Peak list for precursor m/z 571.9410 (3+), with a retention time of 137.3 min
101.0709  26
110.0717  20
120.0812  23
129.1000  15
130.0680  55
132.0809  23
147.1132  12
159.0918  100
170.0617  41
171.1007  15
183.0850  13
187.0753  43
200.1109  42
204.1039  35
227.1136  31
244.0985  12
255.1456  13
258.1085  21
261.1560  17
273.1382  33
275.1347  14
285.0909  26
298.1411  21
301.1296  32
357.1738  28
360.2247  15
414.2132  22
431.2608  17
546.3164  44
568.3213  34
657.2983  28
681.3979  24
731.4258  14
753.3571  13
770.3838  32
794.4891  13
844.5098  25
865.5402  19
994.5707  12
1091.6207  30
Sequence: WDTC(+45.99)APEAILHAVGGK, probability 99%
Chemical formula: C75H116N20O22S2
Theoretical neutral mass: 1712.8014 Da
Bond coverage: 8 of 15
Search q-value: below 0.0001
Residues whose order the peaks leave open: W1-A5, E7-A8
Peak identities:
  147.1132 y1
  261.1560 y3
  360.2247 y4
  431.2608 y5
  568.3213 y6
  794.4891 y8
  994.5707 y10
  1091.6207 y11
  546.3164 y11^2
  298.1411 APE internal
  110.0717 immonium H
  159.0918 immonium W
Looks chimeric with: NWIDQIVAQG/2 at m/z 572.29, with y3 275.1347, b2 301.1296, b3 414.2132, b5 657.2983, b6 770.3838

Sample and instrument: The sample was taken from Gallus gallus. The sample: strain: specific-pathogen-free White Leghorn; material: spleen; time: 4 days post-infection. Digest: trypsin. The instrument used was Q Exactive.